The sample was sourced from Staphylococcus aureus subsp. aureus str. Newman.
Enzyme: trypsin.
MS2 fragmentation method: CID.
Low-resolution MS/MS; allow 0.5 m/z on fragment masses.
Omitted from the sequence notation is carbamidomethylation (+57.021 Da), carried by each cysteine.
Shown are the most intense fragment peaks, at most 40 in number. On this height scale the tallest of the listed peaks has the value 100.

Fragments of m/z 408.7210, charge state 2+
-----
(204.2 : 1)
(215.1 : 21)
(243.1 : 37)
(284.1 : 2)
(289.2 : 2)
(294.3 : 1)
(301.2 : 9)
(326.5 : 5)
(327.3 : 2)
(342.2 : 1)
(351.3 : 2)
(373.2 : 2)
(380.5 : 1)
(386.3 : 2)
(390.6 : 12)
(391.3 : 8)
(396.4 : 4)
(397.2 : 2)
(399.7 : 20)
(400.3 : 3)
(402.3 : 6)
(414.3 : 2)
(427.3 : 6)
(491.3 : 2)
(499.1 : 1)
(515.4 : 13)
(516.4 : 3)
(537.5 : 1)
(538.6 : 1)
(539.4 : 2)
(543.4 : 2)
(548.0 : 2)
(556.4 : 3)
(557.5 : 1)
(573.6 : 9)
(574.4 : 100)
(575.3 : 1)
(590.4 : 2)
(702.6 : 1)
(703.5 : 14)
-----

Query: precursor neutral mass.
Take the m/z, subtract 1.00728, multiply what remains by 2, and you get 815.427 Da.

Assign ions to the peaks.
326.5  y3 +GNK[+8.0142]
427.3  y4 +T
574.4  y5 +F
703.5  y6 +E
243.1  b2 +IE
390.6  b3 +F
556.4  y5-H2O
215.1  a2
399.7  parent-H2O²⁺
575.3  y5+i

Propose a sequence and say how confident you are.
IEFTGNK[+8.0142]
How sure: secure, 99%
Also possible: none found

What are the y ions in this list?
y3, y4, y5 and y6.

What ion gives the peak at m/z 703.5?
At m/z 703.5 the ion is y6, which denotes the last 6 residues (EFTGNK), charge 1+.